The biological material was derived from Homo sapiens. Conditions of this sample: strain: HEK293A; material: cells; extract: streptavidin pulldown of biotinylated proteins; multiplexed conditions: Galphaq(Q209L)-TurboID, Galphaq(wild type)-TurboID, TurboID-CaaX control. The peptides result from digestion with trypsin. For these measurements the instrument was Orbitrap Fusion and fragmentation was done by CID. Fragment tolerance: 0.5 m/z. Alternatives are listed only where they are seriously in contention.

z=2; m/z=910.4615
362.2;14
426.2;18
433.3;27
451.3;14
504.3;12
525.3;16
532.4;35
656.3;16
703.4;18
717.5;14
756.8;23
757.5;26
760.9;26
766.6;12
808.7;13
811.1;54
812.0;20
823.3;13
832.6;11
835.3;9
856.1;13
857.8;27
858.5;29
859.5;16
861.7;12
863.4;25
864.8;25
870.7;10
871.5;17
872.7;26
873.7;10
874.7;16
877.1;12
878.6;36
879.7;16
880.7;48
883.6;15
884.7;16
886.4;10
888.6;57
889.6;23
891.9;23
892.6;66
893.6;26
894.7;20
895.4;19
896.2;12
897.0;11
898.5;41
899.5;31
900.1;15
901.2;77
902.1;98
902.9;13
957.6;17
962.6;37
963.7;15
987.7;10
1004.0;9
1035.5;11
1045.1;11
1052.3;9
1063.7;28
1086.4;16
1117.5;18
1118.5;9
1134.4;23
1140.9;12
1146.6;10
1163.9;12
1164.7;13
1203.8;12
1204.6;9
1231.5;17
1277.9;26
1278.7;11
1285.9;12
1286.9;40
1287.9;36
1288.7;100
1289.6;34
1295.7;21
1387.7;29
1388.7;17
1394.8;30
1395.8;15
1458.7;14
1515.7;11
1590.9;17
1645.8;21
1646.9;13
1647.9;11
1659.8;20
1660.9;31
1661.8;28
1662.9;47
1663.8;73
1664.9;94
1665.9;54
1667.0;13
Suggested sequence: [+304.2071]-GAVGNC[+57.0215]VTTMVHNR
P(correct): 99%
Modifications: a TMTpro tag on the N-terminus and carbamidomethylation on C6; Share of listed intensity explained: 32%; Bond coverage: 12 of 13; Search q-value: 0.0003; Source protein: Centrosomal protein of 131 kDa (CEP131, Q9UPN4); Residues: 176-189; Observed mass: 1818.908 Da; Residues the ladder does not order: H12-N13
Labelled peaks: y11 at 1288.7 | prec-H2O++ at 901.2 | b7 at 962.6 | b3 at 532.4 | y11 iso1 at 1289.6 | b11 at 1394.8 | y12 at 1387.7 | y7 at 858.5 | b8 at 1063.7 | b2 at 433.3 | y6 at 757.5 | b6 at 863.4 | b13 at 1645.8 | b10 at 1295.7 | y3 at 426.2 | y9 at 1117.5 | b5 at 703.4 | y10 at 1231.5 | y8 at 957.6 | y12 iso1 at 1388.7 | y7 iso1 at 859.5 | y5 at 656.3 | y4 at 525.3 | b7 iso1 at 963.7 | b11 iso1 at 1395.8 | b1 at 362.2 | y13 at 1458.7 | b9 at 1164.7 | b13 iso1 at 1646.9 | b9-H2O at 1146.6 | y9 iso1 at 1118.5